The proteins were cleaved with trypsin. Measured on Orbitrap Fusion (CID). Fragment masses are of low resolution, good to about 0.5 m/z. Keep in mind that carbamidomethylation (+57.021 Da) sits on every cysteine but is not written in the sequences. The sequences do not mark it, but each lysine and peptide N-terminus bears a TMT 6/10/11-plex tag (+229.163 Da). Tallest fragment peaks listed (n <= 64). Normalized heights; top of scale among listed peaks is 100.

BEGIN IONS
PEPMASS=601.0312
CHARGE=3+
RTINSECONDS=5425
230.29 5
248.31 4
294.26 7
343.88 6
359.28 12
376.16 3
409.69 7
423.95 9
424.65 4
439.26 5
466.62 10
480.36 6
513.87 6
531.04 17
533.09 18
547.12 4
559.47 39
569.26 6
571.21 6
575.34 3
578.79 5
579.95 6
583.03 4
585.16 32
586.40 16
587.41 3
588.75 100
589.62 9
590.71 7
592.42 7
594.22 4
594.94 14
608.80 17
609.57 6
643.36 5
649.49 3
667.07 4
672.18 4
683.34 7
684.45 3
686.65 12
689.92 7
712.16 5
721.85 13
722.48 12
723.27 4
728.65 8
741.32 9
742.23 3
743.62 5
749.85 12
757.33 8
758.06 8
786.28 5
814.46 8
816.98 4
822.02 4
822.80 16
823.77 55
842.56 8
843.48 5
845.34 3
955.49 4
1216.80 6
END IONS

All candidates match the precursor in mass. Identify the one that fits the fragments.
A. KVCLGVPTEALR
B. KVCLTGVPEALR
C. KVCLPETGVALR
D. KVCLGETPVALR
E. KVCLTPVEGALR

KVCLTGVPEALR, labeled B.

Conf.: 0.99
Fragment annotation:
294.26,b1++
343.88,b2++
359.28,y3
423.95,b3++
480.36,b4++
531.04,b5++
559.47,a1 or b6++
585.16,y5
608.80,b7++
686.65,b2
721.85,b9++
741.32,y7
742.23,y7 M+1
814.46,b11++
842.56,y8
843.48,y8 M+1
955.49,y9
1216.80,b7